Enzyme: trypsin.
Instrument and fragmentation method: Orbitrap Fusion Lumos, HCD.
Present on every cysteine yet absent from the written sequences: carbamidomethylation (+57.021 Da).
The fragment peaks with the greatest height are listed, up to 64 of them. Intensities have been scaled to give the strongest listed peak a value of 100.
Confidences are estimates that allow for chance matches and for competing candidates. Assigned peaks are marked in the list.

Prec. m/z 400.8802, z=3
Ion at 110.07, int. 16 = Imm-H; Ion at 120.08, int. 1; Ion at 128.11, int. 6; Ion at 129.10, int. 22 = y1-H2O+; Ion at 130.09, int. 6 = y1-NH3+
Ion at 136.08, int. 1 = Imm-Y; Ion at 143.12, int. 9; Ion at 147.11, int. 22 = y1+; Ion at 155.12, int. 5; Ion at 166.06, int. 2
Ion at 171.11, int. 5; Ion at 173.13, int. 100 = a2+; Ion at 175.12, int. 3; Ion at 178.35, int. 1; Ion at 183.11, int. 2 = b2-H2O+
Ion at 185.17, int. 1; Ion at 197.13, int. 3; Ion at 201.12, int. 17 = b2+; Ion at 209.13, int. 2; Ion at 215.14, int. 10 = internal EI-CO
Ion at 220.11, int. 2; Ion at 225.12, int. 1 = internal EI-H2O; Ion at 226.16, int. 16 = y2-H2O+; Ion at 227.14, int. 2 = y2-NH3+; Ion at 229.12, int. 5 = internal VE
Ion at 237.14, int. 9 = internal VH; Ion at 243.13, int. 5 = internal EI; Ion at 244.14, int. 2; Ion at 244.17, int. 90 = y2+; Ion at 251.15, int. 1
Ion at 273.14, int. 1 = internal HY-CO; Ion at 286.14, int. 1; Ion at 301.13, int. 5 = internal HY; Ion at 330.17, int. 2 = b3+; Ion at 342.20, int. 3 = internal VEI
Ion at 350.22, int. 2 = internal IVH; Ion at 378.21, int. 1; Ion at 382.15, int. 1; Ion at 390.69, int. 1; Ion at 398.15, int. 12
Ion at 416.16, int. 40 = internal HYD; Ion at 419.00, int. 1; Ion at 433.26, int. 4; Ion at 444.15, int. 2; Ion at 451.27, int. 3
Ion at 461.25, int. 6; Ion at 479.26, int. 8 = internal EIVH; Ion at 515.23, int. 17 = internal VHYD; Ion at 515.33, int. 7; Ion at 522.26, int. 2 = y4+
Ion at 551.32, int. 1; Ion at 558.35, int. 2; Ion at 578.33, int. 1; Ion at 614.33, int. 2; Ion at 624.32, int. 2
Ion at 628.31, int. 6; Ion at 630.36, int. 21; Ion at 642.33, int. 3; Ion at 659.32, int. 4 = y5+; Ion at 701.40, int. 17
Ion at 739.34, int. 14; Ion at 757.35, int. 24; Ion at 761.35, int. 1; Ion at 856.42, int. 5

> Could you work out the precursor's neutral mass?
1199.619 Da, the result of (m/z minus 1.00728) times 3.

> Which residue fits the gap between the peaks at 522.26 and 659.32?
The step is 137.06; histidine (H) has residue mass 137.06 and matches it.

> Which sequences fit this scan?
  TVEIVHYDPK: high

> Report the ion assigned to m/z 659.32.
The peak at m/z 659.32 is y5+: the last 5 residues (HYDPK), charge 1+.

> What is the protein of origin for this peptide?
Chloroplast stem-loop binding protein of 41 kDa a, chloroplastic (CSP41A, Q9LYA9), residues 322 to 331 (shared; other genes: 4).

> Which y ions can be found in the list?
y1, y2, y4 and y5.

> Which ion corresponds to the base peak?
At m/z 173.13: a2+, corresponding to the first 2 residues (TV), charge 1+, minus CO.